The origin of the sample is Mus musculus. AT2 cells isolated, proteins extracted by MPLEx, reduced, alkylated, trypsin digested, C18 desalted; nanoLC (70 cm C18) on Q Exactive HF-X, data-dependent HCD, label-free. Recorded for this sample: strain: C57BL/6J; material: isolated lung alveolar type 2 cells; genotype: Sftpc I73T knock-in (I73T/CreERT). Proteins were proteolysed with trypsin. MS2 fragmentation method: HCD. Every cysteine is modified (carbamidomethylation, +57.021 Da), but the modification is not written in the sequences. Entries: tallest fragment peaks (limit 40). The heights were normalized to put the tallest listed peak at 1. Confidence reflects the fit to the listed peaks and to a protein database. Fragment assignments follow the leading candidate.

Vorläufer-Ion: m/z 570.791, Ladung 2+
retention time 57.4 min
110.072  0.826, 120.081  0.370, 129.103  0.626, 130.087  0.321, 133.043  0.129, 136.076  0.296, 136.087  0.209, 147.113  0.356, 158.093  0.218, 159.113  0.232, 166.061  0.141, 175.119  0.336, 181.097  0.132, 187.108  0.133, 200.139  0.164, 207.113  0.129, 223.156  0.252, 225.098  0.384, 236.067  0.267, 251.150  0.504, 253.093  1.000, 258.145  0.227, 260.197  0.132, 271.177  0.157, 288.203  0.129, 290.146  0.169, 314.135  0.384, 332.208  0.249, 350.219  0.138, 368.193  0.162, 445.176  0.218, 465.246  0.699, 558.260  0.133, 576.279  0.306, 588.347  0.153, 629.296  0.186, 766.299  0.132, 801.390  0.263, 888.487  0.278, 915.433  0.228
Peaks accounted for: 110.072 (H immonium) | 129.103 (y1-H2O) | 130.087 (y1-NH3) | 147.113 (y1) | 225.098 (a2) | 253.093 (b2) | 260.197 (y2) | 314.135 (int. PTD) | 445.176 (int. PTDM) | 558.260 (int. PTDML) | 629.296 (int. PTDMLA) | 888.487 (y8)
Top candidate: DHPTDMLALK
Confidence: probable, 90%
Modifications: none
Molecular formula: C49H81N13O16S
Theoretical neutral mass: 1139.5645 Da
Cleavages seen: 3 of 9
Protein match: Tetratricopeptide repeat protein 38 (Ttc38, A3KMP2)
Position in protein: 133-142
Measured neutral mass: 1139.567 Da